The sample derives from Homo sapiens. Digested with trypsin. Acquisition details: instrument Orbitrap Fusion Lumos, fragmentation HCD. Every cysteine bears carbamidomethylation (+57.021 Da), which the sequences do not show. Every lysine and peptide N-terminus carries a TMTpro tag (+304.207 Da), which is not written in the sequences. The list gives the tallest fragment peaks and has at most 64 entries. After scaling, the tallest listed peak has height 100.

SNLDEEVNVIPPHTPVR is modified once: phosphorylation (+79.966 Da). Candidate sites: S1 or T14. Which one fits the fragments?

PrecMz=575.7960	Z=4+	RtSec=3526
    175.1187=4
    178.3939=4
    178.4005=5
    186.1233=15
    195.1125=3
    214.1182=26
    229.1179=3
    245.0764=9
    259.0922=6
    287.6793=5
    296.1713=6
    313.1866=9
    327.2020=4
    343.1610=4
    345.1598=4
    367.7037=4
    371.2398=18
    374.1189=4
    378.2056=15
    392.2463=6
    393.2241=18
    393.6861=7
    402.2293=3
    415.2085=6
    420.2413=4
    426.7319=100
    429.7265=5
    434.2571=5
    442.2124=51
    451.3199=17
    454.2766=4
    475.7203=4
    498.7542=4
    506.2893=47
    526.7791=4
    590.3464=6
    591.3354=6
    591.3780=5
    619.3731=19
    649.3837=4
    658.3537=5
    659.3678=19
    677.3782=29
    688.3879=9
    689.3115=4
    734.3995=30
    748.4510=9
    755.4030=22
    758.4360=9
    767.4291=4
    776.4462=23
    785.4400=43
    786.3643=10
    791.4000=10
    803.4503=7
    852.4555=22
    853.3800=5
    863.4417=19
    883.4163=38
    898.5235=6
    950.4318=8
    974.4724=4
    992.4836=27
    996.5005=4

What is seen for y7++ at 442.2124, b2 at 506.2893 and y7 at 883.4163 fits T14 and does not fit S1. It is on T14, making the peptide SNLDEEVNVIPPHT(ph)PVR.

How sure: 0.99
Fragment annotation: 175.12 [y1], 186.12 [y3++], 195.11 [internal PP], 214.12 [internal VN], 229.12 [internal LD], 245.08 [internal DE], 259.09 [internal EE], 296.17 [y5-H3PO4++], 313.19 [internal VNV], 327.20 [internal NVI], 343.16 [internal NLD], 345.16 [y5++], 371.24 [y3], 374.12 [internal DEE], 392.25 [b1], 393.22 [y7-H3PO4++], 393.69 [y6++], 442.21 [y7++], 454.28 [y4-H3PO4], 498.75 [y8++], 506.29 [b2], 591.34 [y5-H3PO4], 591.38 [a3], 619.37 [b3], 688.39 [y6-H3PO4], 689.31 [y5], 734.40 [b4], 785.44 [y7-H3PO4], 786.36 [y6], 863.44 [b5], 883.42 [y7], 898.52 [y8-H3PO4], 974.47 [b6-H2O], 992.48 [b6], 996.50 [y8]